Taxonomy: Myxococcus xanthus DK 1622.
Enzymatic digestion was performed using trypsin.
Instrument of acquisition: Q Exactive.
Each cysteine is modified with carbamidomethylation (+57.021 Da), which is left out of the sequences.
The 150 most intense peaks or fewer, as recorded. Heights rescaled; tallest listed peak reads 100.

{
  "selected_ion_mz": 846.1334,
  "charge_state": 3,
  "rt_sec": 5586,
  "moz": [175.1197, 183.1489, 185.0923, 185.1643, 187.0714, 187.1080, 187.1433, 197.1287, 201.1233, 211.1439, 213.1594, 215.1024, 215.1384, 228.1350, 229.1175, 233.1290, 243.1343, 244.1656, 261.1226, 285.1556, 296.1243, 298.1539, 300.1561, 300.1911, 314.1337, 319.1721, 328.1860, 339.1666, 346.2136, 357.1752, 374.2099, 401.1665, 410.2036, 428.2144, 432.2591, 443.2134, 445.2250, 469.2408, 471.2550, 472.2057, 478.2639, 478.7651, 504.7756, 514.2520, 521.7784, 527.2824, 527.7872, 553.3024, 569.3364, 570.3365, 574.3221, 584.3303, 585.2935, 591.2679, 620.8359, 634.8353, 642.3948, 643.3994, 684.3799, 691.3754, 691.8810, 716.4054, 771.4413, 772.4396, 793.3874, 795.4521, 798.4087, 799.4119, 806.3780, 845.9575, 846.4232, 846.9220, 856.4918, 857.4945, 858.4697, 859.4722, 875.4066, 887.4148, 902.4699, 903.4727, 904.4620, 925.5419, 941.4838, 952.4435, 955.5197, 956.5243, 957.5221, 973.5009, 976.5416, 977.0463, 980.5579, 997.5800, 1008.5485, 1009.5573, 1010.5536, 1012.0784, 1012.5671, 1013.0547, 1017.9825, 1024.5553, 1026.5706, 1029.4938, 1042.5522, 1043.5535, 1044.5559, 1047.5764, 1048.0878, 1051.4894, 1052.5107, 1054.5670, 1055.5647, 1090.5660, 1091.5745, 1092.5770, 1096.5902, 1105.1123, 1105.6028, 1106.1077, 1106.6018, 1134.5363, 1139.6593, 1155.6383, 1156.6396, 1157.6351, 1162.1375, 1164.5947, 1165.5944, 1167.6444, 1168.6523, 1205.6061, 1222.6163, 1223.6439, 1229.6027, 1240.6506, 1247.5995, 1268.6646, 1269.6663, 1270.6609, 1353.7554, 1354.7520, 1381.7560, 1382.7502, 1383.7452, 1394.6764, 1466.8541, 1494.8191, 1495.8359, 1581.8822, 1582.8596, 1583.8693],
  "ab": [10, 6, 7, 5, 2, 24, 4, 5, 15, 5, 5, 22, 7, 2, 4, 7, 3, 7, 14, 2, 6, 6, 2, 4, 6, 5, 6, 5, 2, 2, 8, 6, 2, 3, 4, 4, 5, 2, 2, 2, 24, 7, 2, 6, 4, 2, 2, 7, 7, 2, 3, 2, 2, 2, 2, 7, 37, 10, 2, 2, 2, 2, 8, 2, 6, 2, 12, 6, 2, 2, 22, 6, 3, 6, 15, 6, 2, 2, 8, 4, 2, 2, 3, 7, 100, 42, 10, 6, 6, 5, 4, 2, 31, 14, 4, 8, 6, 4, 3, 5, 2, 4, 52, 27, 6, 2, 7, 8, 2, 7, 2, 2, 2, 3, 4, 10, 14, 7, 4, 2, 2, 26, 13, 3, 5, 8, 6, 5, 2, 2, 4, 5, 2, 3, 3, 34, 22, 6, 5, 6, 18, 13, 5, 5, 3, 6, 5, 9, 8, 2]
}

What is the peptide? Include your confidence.
* DVIDAAGRPLPYILSPSEPILGSR - very high, 99%

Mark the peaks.
175.1197 -> y1 | 183.1489 -> internal-PL-28 | 185.0923 -> internal-SP | 185.1643 -> internal-VI-28 | 187.0714 -> internal-DA | 187.1080 -> a2 | 201.1233 -> internal-LS | 211.1439 -> internal-PL | 213.1594 -> internal-VI | 215.1024 -> b2 | 229.1175 -> internal-ID | 233.1290 -> internal-PY-28 | 261.1226 -> internal-PY | 296.1243 -> internal-PSE-18 | 300.1561 -> internal-IDA | 300.1911 -> a3 | 314.1337 -> internal-PSE | 319.1721 -> y3 | 328.1860 -> b3 | 374.2099 -> internal-LPY | 401.1665 -> internal-SPSE | 432.2591 -> y4 | 443.2134 -> b4 | 478.2639 -> y9^2+ | 478.7651 -> y9^2+ M+1 | 504.7756 -> b10^2+ | 514.2520 -> b5 | 521.7784 -> y10^2+ | 553.3024 -> b11^2+ | 574.3221 -> internal-PYILS | 585.2935 -> b6 | 634.8353 -> b12^2+ | 642.3948 -> y6 | 643.3994 -> y6 M+1 | 691.3754 -> b13^2+ | 691.8810 -> b13^2+ M+1 | 716.4054 -> y13^2+ | 771.4413 -> y7 | 772.4396 -> y7 M+1 | 798.4087 -> b8 | 799.4119 -> b8 M+1 | 858.4697 -> y8 | 859.4722 -> y8 M+1 | 955.5197 -> y9 | 956.5243 -> y9 M+1 | 957.5221 -> y9 M+2 | 976.5416 -> y18^2+ | 977.0463 -> y18^2+ M+1 | 980.5579 -> a10 | 1008.5485 -> b10 | 1009.5573 -> b10 M+1 | 1010.5536 -> b10 M+2 | 1012.0784 -> y19^2+ | 1024.5553 -> y10-18 | 1042.5522 -> y10 | 1043.5535 -> y10 M+1 | 1044.5559 -> y10 M+2 | 1047.5764 -> y20^2+ | 1096.5902 -> y21-17^2+ | 1105.1123 -> y21^2+ | 1155.6383 -> y11 | 1156.6396 -> y11 M+1 | 1157.6351 -> y11 M+2 | 1268.6646 -> b12 | 1269.6663 -> b12 M+1 | 1270.6609 -> b12 M+2 | 1353.7554 -> a13 | 1354.7520 -> a13 M+1 | 1381.7560 -> b13 | 1382.7502 -> b13 M+1 | 1383.7452 -> b13 M+2 | 1494.8191 -> b14 | 1581.8822 -> b15